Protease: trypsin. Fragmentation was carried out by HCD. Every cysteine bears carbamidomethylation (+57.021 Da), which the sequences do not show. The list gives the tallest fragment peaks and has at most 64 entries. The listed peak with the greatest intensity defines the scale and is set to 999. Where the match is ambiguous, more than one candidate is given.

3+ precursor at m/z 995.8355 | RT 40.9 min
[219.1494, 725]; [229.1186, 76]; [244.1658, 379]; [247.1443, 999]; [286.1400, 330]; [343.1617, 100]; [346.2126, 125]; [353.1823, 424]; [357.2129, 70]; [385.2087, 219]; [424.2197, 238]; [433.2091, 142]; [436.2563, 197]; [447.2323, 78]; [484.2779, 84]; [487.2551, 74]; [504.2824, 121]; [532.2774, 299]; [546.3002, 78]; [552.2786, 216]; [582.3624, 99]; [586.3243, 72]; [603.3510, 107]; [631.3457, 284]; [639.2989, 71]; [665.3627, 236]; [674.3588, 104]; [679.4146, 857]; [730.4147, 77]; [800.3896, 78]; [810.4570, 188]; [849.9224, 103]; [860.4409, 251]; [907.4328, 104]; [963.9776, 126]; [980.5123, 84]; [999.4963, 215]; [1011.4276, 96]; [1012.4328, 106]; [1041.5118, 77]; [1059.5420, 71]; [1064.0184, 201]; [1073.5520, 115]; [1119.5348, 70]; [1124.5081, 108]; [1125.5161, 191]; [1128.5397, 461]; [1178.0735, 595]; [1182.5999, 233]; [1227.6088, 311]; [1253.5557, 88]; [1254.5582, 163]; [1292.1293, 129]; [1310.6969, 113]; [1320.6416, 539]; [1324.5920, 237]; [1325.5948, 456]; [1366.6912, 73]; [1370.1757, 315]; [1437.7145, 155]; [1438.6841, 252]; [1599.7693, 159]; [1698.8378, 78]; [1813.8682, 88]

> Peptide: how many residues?
Its length is 26 residues.

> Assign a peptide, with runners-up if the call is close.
{"VFVGEVVEEALDVCEKWGEMPPLQPK": "99%"}

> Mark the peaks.
219.15 -> a2 | 229.12 -> internal EV | 244.17 -> y2 | 247.14 -> b2 | 286.14 -> internal VGE | 346.21 -> b3 | 385.21 -> internal VGEV | 433.21 -> internal FVGE | 436.26 -> internal PPLQ | 504.28 -> a5 | 532.28 -> b5 | 582.36 -> y5 | 603.35 -> a6 | 631.35 -> b6 | 679.41 -> y6 | 730.41 -> b7 | 800.39 -> y13^2+ | 810.46 -> y7 | 849.92 -> y14^2+ | 907.43 -> y15^2+ | 963.98 -> y16^2+ | 999.50 -> y17^2+ | 1059.54 -> b10 | 1064.02 -> y18^2+ | 1119.53 -> y19-H2O^2+ | 1128.54 -> y19^2+ | 1178.07 -> y20^2+ | 1182.60 -> y10 | 1227.61 -> y21^2+ | 1292.13 -> y22^2+ | 1310.70 -> y11 | 1320.64 -> y23^2+ | 1370.18 -> y24^2+ | 1599.77 -> y13 | 1698.84 -> y14 | 1813.87 -> y15

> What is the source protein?
Transcription initiation factor TFIID subunit 11 (TAF11, Q15544), residues 160 to 185.

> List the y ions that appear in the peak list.
y2, y5, y6, y7, y10, y11, y13, y14, y15, y16, y17, y18, y19, y20, y21, y22, y23 and y24.

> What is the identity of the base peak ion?
The peak at m/z 247.1443 is assigned to b2, which represents the first 2 residues (VF), charge 1+.